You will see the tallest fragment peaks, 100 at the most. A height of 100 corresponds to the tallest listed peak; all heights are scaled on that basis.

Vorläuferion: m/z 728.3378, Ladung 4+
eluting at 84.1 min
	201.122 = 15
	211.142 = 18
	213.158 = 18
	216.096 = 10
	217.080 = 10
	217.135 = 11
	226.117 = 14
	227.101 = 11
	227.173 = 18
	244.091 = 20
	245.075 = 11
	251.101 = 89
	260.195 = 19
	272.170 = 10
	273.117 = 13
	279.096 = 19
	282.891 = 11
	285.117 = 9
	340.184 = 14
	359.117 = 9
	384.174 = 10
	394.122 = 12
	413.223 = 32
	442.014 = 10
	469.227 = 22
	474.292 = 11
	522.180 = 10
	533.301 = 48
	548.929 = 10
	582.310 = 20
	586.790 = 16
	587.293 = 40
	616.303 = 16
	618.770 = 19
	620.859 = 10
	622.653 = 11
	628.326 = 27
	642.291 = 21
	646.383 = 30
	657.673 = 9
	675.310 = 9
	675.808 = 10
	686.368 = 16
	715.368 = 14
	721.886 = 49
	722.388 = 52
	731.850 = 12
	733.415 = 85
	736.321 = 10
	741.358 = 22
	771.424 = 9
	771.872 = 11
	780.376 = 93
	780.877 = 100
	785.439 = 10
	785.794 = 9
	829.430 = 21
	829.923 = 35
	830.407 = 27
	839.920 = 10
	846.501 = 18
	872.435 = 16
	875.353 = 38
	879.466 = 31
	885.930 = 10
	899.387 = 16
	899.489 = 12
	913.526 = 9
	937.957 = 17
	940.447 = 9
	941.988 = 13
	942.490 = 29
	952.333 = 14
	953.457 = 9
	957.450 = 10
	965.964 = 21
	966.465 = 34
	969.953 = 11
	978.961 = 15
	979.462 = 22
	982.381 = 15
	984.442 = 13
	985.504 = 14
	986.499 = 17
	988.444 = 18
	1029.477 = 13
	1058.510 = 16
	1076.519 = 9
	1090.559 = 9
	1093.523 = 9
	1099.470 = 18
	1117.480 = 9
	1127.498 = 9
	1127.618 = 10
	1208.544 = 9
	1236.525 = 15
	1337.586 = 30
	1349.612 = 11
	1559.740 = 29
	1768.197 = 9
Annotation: 413.223 -> y3+; 642.291 -> y6+; 741.358 -> y7+; 984.442 -> y9+; 1099.470 -> y10+; 1236.525 -> y11+; 618.770 -> y11++; 1349.612 -> y12+; 675.310 -> y12++; 731.850 -> y13++; 1559.740 -> y14+; 780.376 -> y14++; 965.964 -> y18++; 1058.510 -> y20++; 279.096 -> b2+; 394.122 -> b3+; 522.180 -> b5+; 957.450 -> y18-NH3++; 251.101 -> a2+; 216.096 -> int GAS; 244.091 -> int DGA; 273.117 -> int QGS; 359.117 -> int DQD; 675.808 -> y12++ M+1; 780.877 -> y14++ M+1; 966.465 -> y18++ M+1
Sequences that fit:
1. DYDGASSVGQGSQVPLLHDQDVGGDHTR, 99%
Theoretical neutral mass: 2909.3176 Da
Error: +1.5 ppm
Measured neutral mass: 2909.322 Da
Stretches of unproven order: D1-Y2, G4-A5, S6-V8, G9-Q10, G11-V14, Q20-D21, G23-D25, H26-R28

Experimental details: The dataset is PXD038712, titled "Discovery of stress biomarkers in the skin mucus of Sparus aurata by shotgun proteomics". The sample was taken from Sparus aurata. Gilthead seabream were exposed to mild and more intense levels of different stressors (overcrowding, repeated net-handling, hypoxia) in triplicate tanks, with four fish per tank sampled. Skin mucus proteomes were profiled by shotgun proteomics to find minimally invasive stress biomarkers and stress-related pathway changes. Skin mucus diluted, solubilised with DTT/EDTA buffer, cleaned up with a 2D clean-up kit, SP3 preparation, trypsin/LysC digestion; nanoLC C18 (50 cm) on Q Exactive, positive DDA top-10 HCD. Sample conditions: material: skin mucus; treatment: hypoxia. The proteins underwent trypsin digestion. Measurements were performed with Q Exactive as the instrument.